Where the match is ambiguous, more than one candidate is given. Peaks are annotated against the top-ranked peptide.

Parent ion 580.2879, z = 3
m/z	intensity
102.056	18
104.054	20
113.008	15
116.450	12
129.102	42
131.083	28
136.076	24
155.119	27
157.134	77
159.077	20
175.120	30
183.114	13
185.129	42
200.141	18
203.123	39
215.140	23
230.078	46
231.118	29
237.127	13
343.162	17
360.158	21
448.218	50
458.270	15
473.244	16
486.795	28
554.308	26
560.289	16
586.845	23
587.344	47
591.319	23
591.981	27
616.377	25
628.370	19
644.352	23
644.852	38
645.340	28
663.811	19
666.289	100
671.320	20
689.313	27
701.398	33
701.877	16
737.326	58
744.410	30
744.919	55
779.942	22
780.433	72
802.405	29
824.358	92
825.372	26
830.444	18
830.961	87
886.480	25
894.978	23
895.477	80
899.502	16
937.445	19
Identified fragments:
mz,ion
102.056,E immonium
104.054,M immonium
203.123,a2
231.118,b2
360.158,b3
448.218,y4
473.244,b4
666.289,y6
689.313,b6
737.326,y7
802.405,b7
824.358,y8
937.445,y9
Proposed peptide: VMEISELLSASMGRES [moderate]; alternatively VMELSELLSASMGRES [very low]
The I/L forms fit the peaks equally well.
Neutral mass: 1737.842 Da

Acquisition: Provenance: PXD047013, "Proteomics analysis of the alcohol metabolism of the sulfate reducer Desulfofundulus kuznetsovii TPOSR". Sample from Desulfofundulus sp. TPOSR. Sample details: strain: TPOSR (DSM 110707); genome: GCF_011393055.1; material: cells; treatment: lactate (20 mM) as electron donor; time: mid-exponential phase. Proteolytic enzyme: trypsin. Instrument = Orbitrap Exploris 480; fragmentation = HCD.